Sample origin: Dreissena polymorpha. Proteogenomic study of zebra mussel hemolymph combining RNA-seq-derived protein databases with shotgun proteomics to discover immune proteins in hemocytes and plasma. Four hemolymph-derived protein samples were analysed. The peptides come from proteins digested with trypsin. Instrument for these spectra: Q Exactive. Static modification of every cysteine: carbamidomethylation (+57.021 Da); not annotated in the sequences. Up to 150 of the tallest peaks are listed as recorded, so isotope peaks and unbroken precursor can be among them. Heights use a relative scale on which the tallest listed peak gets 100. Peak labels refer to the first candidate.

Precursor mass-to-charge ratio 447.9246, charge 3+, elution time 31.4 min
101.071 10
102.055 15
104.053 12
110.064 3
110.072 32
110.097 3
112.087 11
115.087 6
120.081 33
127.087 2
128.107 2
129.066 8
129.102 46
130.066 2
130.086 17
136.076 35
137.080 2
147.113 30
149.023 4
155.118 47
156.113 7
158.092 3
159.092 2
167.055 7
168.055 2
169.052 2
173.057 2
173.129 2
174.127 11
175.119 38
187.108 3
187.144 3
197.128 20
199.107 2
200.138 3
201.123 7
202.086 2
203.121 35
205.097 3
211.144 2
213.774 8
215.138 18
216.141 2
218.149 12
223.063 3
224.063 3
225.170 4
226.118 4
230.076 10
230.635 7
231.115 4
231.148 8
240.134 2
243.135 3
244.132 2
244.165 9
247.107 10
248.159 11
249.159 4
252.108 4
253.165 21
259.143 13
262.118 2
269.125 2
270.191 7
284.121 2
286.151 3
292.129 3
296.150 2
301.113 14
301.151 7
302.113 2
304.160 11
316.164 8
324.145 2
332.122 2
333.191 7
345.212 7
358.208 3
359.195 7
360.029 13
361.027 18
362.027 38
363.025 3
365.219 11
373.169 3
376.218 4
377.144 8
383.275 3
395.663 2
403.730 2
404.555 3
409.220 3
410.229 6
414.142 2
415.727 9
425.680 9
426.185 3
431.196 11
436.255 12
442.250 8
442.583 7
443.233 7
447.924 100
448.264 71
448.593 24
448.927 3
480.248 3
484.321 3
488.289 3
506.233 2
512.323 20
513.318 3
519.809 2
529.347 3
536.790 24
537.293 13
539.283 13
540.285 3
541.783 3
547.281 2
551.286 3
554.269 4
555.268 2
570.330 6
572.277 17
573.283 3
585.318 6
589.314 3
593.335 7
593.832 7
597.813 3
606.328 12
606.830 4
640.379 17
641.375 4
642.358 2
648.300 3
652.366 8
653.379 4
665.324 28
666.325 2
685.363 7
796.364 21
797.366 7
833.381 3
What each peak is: Q immonium 101.071 | E immonium 102.055 | R-NH3 immonium 112.087 | b2-NH3^2 127.087 | y1-NH3 158.092 | y1 175.119 | y3^2 230.635 | b2-NH3 253.165 | b2 270.191 | y2-H2O 286.151 | y2 304.160 | b3 383.275 | y9^3 410.229 | y6^2 415.727 | prec-NH3^3 442.250 | prec-NH3^3 M+1 442.583 | y3-NH3 443.233 | prec^3 447.924 | y7^2 480.248 | a4 484.321 | b4 512.323 | b8^2 519.809 | y8^2 536.790 | y8^2 M+1 537.293 | y4-NH3 572.277 | y4-NH3 M+1 573.283 | y4 589.314 | y9-NH3^2 606.328 | y9-NH3^2 M+1 606.830 | b5 640.379 | y5-NH3 685.363
Candidate: LRLEQIERER
Conf.: 99%
Mods: none; Precursor mass error: -0.4 ppm; Share of listed intensity explained: 28%; Cleavages seen: 9 of 9; Observed mass: 1340.752 Da; Order taken from the database: none
Probably co-isolated: VMNDAFAK/2 at m/z 448.22, with y1 147.113 | y2 218.149 | b2 231.115 | y3 365.219 | y4 436.255 | y6 665.324 | y7 796.364